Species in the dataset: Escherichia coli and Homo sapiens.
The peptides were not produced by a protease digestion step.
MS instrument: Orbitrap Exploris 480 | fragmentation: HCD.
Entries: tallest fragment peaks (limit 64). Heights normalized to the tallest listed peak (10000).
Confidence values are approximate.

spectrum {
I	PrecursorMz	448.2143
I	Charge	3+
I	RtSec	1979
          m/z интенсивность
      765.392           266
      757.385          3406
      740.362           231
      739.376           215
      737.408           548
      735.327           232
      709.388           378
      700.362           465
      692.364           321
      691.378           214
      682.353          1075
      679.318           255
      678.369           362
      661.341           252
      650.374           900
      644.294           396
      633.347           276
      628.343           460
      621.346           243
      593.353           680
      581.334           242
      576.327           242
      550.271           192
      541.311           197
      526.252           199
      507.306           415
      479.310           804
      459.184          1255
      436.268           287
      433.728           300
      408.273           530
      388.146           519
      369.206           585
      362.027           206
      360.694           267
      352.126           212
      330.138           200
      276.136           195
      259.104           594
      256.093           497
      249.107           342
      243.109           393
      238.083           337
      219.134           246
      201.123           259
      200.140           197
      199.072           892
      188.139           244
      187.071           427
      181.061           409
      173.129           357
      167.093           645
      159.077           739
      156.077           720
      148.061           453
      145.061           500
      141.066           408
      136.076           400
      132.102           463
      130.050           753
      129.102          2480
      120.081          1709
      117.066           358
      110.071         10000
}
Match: SGFTSKDTYLSH - high, 90%
Formula: C59H87N15O21; Monoisotopic mass: 1341.6201 Da; Error: +0.7 ppm; Precursor neutral mass: 1341.621 Da; Residues whose order the peaks leave open: S1-G2, T4-K6, D7-L10
Peaks accounted for: 156.077 = y1; 243.109 = y2; 735.327 = y6; 526.252 = y9 2+; 145.061 = b2; 117.066 = a2; 110.071 = immonium H; 120.081 = immonium F; 136.076 = immonium Y